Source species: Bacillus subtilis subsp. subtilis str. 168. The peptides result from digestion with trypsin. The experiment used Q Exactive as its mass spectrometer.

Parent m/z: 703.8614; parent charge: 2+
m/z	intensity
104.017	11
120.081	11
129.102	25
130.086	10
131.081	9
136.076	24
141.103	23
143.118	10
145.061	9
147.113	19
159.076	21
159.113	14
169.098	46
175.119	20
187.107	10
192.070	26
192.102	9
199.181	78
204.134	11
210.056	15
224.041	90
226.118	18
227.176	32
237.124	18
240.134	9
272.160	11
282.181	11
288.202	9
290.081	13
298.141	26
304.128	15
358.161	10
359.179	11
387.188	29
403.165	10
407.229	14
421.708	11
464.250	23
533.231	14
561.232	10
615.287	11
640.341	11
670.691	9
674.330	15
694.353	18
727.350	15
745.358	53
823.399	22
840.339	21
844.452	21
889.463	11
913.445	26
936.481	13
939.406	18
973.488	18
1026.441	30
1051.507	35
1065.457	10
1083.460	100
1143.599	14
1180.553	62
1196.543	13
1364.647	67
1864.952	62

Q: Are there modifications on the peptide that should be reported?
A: No modification to report.

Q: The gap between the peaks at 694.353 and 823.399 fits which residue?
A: Peak-to-peak difference 129.046; matches glutamate (E), residue mass 129.043.

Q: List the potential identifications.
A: {"LLEDLENYELR": "near certain, 99%"}

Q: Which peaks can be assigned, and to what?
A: 136.076: imm. Y; 175.119: y1; 199.181: a2; 227.176: b2; 288.202: y2; 358.161: LED internal; 694.353: y5; 823.399: y6; 936.481: y7; 1051.507: y8; 1180.553: y9

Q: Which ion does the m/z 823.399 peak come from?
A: The peak at m/z 823.399 is y6: the last 6 residues (ENYELR), charge 1+.

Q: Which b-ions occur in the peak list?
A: b2.